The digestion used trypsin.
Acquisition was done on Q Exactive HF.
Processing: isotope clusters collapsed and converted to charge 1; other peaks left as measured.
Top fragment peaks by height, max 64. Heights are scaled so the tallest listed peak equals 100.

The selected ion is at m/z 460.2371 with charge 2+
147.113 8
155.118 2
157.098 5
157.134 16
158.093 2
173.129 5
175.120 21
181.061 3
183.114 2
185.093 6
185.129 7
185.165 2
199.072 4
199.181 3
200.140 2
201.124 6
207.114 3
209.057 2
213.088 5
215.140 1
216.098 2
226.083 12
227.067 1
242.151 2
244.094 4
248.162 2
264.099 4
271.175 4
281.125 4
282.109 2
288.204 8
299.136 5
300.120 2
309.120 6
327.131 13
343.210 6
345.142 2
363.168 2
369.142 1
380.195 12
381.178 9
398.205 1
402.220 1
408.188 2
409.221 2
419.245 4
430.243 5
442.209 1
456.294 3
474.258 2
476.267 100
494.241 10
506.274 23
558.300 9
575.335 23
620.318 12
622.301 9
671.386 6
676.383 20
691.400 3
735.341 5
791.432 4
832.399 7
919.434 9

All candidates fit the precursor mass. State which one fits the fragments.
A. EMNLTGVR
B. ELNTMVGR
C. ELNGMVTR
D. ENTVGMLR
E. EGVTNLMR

The answer is D.

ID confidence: very high
Assignments: y4 = 476.267 | y5 = 575.335 | y1 = 175.120 | y6 = 676.383 | b3-H2O = 327.131 | b2-H2O = 226.083 | y2 = 288.204 | internal TV = 201.124 | internal TV-CO = 173.129 | internal VG = 157.098 | y3 = 419.245 | b2 = 244.094 | y2-NH3 = 271.175 | b3 = 345.142 | internal TV-H2O = 183.114 | y1-NH3 = 158.093 | a2 = 216.098 | y3-NH3 = 402.220 | b2-NH3 = 227.067